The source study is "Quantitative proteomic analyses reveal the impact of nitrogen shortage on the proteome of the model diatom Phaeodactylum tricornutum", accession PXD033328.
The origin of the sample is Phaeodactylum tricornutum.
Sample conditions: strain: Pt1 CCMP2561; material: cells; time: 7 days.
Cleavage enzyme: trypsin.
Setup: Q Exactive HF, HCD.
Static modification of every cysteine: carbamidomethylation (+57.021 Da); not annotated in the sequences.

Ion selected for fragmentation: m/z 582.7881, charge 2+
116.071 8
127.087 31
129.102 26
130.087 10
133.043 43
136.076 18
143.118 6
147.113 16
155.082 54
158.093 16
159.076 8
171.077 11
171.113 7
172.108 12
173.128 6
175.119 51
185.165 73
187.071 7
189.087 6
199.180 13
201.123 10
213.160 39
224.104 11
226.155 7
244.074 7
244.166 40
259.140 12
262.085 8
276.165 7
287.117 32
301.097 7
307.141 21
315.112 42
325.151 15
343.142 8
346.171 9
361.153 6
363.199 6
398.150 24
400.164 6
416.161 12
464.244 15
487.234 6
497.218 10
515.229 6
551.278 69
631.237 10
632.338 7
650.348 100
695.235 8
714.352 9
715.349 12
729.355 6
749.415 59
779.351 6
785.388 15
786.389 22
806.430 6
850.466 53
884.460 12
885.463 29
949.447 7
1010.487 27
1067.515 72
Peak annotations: 175.119 is y1; 276.165 is y2; 363.199 is y3; 464.244 is y4; 551.278 is y5; 650.348 is y6; 749.415 is y7; 850.466 is y8; 1010.487 is y9; 1067.515 is y10; 155.082 is b2; 315.112 is b3; 416.161 is b4; 515.229 is b5; 158.093 is y1-17; 259.140 is y2-17; 346.171 is y3-17; 632.338 is y6-18; 398.150 is b4-18; 497.218 is b5-18; 127.087 is a2; 287.117 is a3; 487.234 is a5; 171.077 is internal ST-18; 173.128 is internal TV-28; 189.087 is internal ST; 201.123 is internal TV; 244.074 is internal CT-18; 262.085 is internal CT; 343.142 is internal CTV-18; 361.153 is internal CTV; 133.043 is imm(C(cam))
Suggested sequence: PGCTVVSTSTR (prob. 99%)
PTMs: only the fixed ones
Calculated monoisotopic mass: 1163.5605 Da
Explained intensity: 62%
Bond coverage: 10 of 10
Taxon: Phaeodactylum tricornutum
Measured neutral mass: 1163.562 Da
Specificity: one end was not made by the enzyme